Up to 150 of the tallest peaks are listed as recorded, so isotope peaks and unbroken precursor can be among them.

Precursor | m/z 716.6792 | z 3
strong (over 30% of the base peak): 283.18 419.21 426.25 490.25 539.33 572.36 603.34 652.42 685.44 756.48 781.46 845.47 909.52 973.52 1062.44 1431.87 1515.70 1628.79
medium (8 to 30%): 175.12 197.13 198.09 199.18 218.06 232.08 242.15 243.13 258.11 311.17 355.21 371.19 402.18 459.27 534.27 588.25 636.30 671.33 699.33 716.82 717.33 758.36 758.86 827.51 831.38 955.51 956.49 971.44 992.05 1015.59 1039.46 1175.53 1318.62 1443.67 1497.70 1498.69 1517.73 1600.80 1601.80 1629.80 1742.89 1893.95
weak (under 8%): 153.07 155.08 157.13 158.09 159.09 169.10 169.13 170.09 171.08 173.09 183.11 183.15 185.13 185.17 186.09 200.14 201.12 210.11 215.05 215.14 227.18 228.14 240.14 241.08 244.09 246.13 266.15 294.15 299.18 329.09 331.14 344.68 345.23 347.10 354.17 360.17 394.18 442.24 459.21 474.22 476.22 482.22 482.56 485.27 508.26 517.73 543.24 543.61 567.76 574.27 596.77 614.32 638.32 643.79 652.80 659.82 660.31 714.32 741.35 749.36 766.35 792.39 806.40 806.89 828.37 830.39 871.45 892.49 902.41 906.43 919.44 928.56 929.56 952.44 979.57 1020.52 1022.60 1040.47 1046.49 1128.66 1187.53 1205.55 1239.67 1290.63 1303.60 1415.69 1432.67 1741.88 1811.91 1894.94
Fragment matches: 175.12 -> y1, 419.21 -> y3, 210.11 -> y3²⁺, 490.25 -> y4, 603.34 -> y5, 845.47 -> y7, 973.52 -> y8, 1432.67 -> y12, 232.08 -> b2, 360.17 -> b3, 474.22 -> b4, 902.41 -> b8, 1062.44 -> b9, 1175.53 -> b10, 1303.60 -> b11, 158.09 -> y1-NH3, 153.07 -> y2-NH3²⁺, 355.21 -> y3-CH4SO, 402.18 -> y3-NH3, 426.25 -> y4-CH4SO, 539.33 -> y5-CH4SO, 652.42 -> y6-CH4SO, 781.46 -> y7-CH4SO, 909.52 -> y8-CH4SO, 955.51 -> y8-H2O, 956.49 -> y8-NH3, 1022.60 -> y9-CH4SO, 1415.69 -> y12-NH3, 699.33 -> b6-NH3, 828.37 -> b7-NH3, 643.79 -> b11-NH3²⁺, 329.09 -> internal EGC(+57.02)-H2O, 331.14 -> internal GC(+57.02)L, 347.10 -> internal EGC(+57.02), 371.19 -> internal LQE, 459.21 -> internal GC(+57.02)LQ, 485.27 -> internal KNEL
Suggested sequence: AC(+57.02)KNELEGC(+57.02)LQELIAPM(+15.99)R [confident]
Modified residues: carbamidomethylation on C2, carbamidomethylation on C9 and oxidation on M17; Chemical formula: C88H150N26O30S3; Monoisotopic mass: 2147.0173 Da; Precursor mass error: -0.7 ppm; Share of listed intensity explained: 42%; Cleavages seen: 12 of 17; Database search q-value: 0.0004; Source protein: Tryptophan--tRNA ligase (trpS, A0A7H8U9I1); Protein positions: 272-289; Measured neutral mass: 2147.016 Da; Residues whose order the peaks leave open: A1-C2, E5-L6, E7-G8, E12-L13, P16-M17

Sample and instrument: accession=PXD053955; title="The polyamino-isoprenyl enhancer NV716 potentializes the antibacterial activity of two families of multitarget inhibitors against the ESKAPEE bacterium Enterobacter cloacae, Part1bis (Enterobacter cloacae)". Biological source: Enterobacter cloacae. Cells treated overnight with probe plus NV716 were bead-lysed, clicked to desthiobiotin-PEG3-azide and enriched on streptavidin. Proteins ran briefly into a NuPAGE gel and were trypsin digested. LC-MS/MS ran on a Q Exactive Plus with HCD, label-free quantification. Conditions of this sample: strain: ATCC 23355; material: cell lysate; extract: streptavidin enrichment of click-labelled proteins. Enzyme: trypsin. Instrument = Q Exactive Plus. Fragment peaks have been charge-reduced to 1+ wherever their charge could be determined.